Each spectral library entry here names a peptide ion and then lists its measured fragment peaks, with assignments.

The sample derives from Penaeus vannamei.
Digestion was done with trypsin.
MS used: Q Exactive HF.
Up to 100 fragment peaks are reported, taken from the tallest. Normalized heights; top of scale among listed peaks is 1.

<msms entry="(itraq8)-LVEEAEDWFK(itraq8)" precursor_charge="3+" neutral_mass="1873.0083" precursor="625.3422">
<mz_values>159.092 451.316 598.385 418.295 1090.556 775.449 517.363 219.193 646.406 201.182 253.079 102.055 846.488 130.065 251.154 145.099 305.210 784.464 274.119 259.093 975.530 201.087 132.081 899.490 143.101 299.695 187.087 170.061 302.116 163.111 145.112 548.370 255.086 770.435 316.114 384.224 450.314 239.095 390.299 489.368 143.110 380.201 250.151 417.295 366.162 241.084 398.222 301.425 597.381 747.455 215.122 388.229 233.132 323.706 330.130 1089.552 618.407 245.077 225.043 312.119 552.363 183.076 229.119 158.082 173.093 358.161 284.101 306.161 223.201 638.817 883.512 395.135 516.360 129.102 774.444 227.065 188.110 289.134 1072.544 645.407 130.086 1028.537 295.101 161.111 201.123 259.183 143.045 299.062 1248.643 996.600 130.049 957.498 130.055 947.542 368.171 304.224 1147.585 818.489 110.072 147.111</mz_values>
<intensity_values>1.00 0.80 0.59 0.48 0.47 0.33 0.32 0.31 0.29 0.28 0.27 0.18 0.16 0.14 0.13 0.11 0.11 0.11 0.11 0.10 0.10 0.09 0.09 0.07 0.07 0.06 0.06 0.05 0.05 0.05 0.05 0.05 0.05 0.05 0.05 0.05 0.05 0.05 0.04 0.04 0.04 0.04 0.04 0.04 0.04 0.04 0.04 0.03 0.03 0.03 0.03 0.03 0.03 0.03 0.03 0.03 0.03 0.03 0.03 0.03 0.03 0.03 0.03 0.02 0.02 0.02 0.02 0.02 0.02 0.02 0.02 0.02 0.02 0.02 0.02 0.02 0.02 0.02 0.02 0.02 0.02 0.02 0.02 0.02 0.02 0.02 0.02 0.02 0.02 0.02 0.02 0.02 0.01 0.01 0.01 0.01 0.01 0.01 0.01 0.01</intensity_values>
<ion>"immonium W" "y1" "y2" "b1" "b7" "b4" "b2" "" "b3" "" "" "immonium E" "b5" "" "" "" "intact tag" "y3" "int(DW-CO)" "int(EE)" "b6" "int(EA)" "" "y4" "" "y2++" "" "" "int(DW)" "" "" "" "" "" "int(AED)" "y3-NH3++" "" "" "a1" "a2" "" "" "" "" "" "" "" "" "" "a4" "" "" "" "" "int(EEA)" "" "a3" "int(ED)" "" "int(EEA-H2O)" "" "int(EA-H2O)" "int(VE)" "" "int(EA-CO)" "int(VEE)" "" "" "" "" "" "" "" "" "" "int(ED-H2O)" "" "" "b7-H2O" "" "" "y5" "" "" "int(VE-CO)" "" "" "" "" "" "" "" "" "" "" "" "" "a5" "" ""</ion>
</msms>
Chance of being right: 99%

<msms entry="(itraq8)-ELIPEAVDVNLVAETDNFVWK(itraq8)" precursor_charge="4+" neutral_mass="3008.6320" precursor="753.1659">
<mz_values>660.422 565.832 637.395 451.314 412.207 313.139 547.337 253.079 651.364 512.234 219.192 434.253 559.276 277.118 686.882 298.140 1130.656 201.182 159.092 415.257 701.457 736.467 564.399 722.405 305.208 227.102 102.055 406.161 1171.652 957.552 364.219 197.129 136.076 475.289 688.321 147.100 786.923 169.133 749.427 310.687 221.193 205.191 479.277 659.420 223.201 817.367 145.099 886.516 149.116 384.212 228.134 131.070 632.427 329.146 203.184 1056.625 851.440 725.345 143.101 284.159 622.850 213.087 430.207 680.356 777.912 635.864 331.124 199.108 259.092 636.381 139.086 418.290 976.567 838.429 249.123 442.230 557.321 611.304 201.087 327.201 924.977 1033.605 397.204 200.139 145.111 175.119 340.110 883.541 312.154 160.088 230.077 156.102 678.268 170.060 161.110 141.093 243.109 319.201 215.102 546.339</mz_values>
<intensity_values>1.00 0.95 0.82 0.82 0.68 0.65 0.54 0.39 0.37 0.32 0.29 0.27 0.26 0.25 0.24 0.23 0.23 0.22 0.22 0.22 0.20 0.20 0.20 0.19 0.16 0.16 0.16 0.16 0.16 0.14 0.14 0.13 0.13 0.13 0.12 0.12 0.11 0.11 0.11 0.11 0.11 0.10 0.10 0.09 0.09 0.09 0.09 0.09 0.09 0.09 0.08 0.08 0.08 0.08 0.08 0.08 0.08 0.08 0.08 0.07 0.07 0.07 0.07 0.07 0.07 0.07 0.07 0.06 0.06 0.06 0.06 0.06 0.06 0.06 0.06 0.06 0.06 0.06 0.06 0.06 0.06 0.06 0.05 0.05 0.05 0.05 0.05 0.05 0.05 0.05 0.05 0.05 0.05 0.05 0.05 0.05 0.05 0.05 0.05 0.05</intensity_values>
<ion>"b3" "" "y2" "y1" "" "" "b2" "" "" "int(PEAVD)" "" "b1" "" "" "" "int(PEA)" "" "" "immonium W" "" "" "y3" "" "" "" "" "immonium E" "" "b8" "b6" "" "" "" "" "" "" "" "" "" "y2-NH3++" "" "" "" "" "" "" "" "b5" "" "" "" "" "a3" "int(DVN)" "" "b7" "" "" "" "" "" "" "" "" "" "" "int(TDN)" "" "" "" "" "" "" "" "" "int(DVNL)" "" "int(PEAVDV)" "" "int(VNL)" "" "" "int(PEAV)" "" "" "" "" "y4" "" "" "" "" "" "" "" "" "" "y2++" "" ""</ion>
</msms>
Chance of being right: 99%

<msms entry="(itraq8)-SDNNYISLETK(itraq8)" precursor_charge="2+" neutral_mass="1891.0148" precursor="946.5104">
<mz_values>201.182 219.192 507.269 898.419 1587.815 451.315 145.100 509.247 1011.502 735.355 552.363 881.530 143.101 938.006 392.241 815.408 326.171 305.210 870.424 163.111 681.406 175.119 1098.538 1340.671 621.310 1080.522 387.272 203.183 374.232 143.110 937.509 145.110 136.076 1673.841 816.438 334.180 994.634 221.194 794.496 205.190 880.415 1385.761 888.441 141.093 1303.644 445.211 1749.924 1193.596 622.323 864.918 1004.539 223.200 161.111 251.142 1570.785 110.071 253.080 188.110 1273.644 297.156 139.087 1211.603 508.265 354.177 388.281 983.507 323.218 147.110 1569.826 439.256 637.316 1731.923 157.097 1194.620 149.117 159.104 880.949 879.943 708.374 300.119 1732.904 233.132 1323.635 316.168 663.345 1212.625 463.224 506.268 213.097 362.231 156.077 1586.802 1157.667 188.150 638.338 411.260 1441.718 130.065 449.713 489.260</mz_values>
<intensity_values>1.00 0.80 0.62 0.51 0.43 0.42 0.39 0.39 0.39 0.37 0.36 0.31 0.24 0.22 0.21 0.21 0.20 0.19 0.18 0.18 0.17 0.17 0.16 0.16 0.15 0.15 0.13 0.13 0.13 0.13 0.13 0.12 0.11 0.11 0.11 0.11 0.10 0.10 0.10 0.10 0.10 0.10 0.10 0.09 0.09 0.09 0.09 0.09 0.09 0.08 0.08 0.08 0.08 0.08 0.08 0.08 0.08 0.08 0.08 0.07 0.07 0.07 0.07 0.07 0.07 0.07 0.06 0.06 0.06 0.06 0.06 0.06 0.06 0.06 0.05 0.05 0.05 0.05 0.05 0.05 0.05 0.05 0.05 0.05 0.05 0.05 0.05 0.05 0.04 0.04 0.04 0.04 0.04 0.04 0.04 0.04 0.04 0.04 0.04 0.04</intensity_values>
<ion>"" "" "b2" "b5" "" "y1" "" "" "b6" "b4" "y2" "y5" "" "p-NH3++" "b1" "" "" "intact tag" "a5" "" "y3" "" "b7" "b9" "b3" "b7-H2O" "" "" "" "" "p-H2O++" "" "immonium Y" "" "" "" "" "" "y4" "" "b5-H2O" "y9" "" "" "" "" "" "b8-H2O" "" "" "" "" "" "" "" "" "" "" "" "" "" "b8" "" "" "" "a6" "" "" "" "" "" "" "" "" "" "" "" "" "" "" "" "" "b9-NH3" "" "" "" "" "" "" "" "" "" "y7" "" "" "" "b10" "" "" "b2-H2O"</ion>
</msms>
Chance of being right: 99%